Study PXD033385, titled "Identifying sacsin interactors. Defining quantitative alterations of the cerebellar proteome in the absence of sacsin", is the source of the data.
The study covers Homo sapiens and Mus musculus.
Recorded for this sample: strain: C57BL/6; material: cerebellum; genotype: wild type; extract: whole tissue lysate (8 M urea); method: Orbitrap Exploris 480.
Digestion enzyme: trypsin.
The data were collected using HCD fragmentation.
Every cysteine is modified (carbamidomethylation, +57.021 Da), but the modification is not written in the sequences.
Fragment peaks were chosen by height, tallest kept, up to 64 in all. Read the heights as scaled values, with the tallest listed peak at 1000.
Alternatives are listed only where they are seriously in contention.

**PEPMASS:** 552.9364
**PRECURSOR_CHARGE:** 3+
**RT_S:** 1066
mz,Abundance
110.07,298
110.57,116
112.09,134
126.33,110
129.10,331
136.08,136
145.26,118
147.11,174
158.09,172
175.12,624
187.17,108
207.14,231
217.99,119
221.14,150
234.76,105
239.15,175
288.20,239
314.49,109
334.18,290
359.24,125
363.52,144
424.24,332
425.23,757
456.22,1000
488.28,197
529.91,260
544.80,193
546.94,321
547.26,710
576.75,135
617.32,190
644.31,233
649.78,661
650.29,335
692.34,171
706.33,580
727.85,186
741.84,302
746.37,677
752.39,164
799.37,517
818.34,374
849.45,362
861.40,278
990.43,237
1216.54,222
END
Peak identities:
m/z 175.12: y1+
m/z 359.24: y3+
m/z 488.28: y4+
m/z 617.32: y5+
m/z 746.37: y6+
m/z 861.40: y7+
m/z 990.43: y8+
m/z 1216.54: y10+
m/z 221.14: b3++
m/z 334.18: b5++
m/z 456.22: b7++
m/z 649.78: b10++
m/z 706.33: b11++
m/z 741.84: b12++
m/z 158.09: y1-NH3+
m/z 424.24: b3-NH3+
m/z 576.75: b9-NH3++
m/z 546.94: p-H2O+++
m/z 547.26: p-NH3+++
m/z 112.09: imm R-NH3
Proposed peptides:
1. RRQPEEDEEELAR (confidence 99%)
Mods: none
Mass error: +0.6 ppm
Share of listed intensity explained: 55%
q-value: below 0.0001
Protein match: AP-3 complex subunit delta-1 (Ap3d1, O54774)
Protein positions: 655-667
Species: Mus musculus
Neutral mass: 1655.787 Da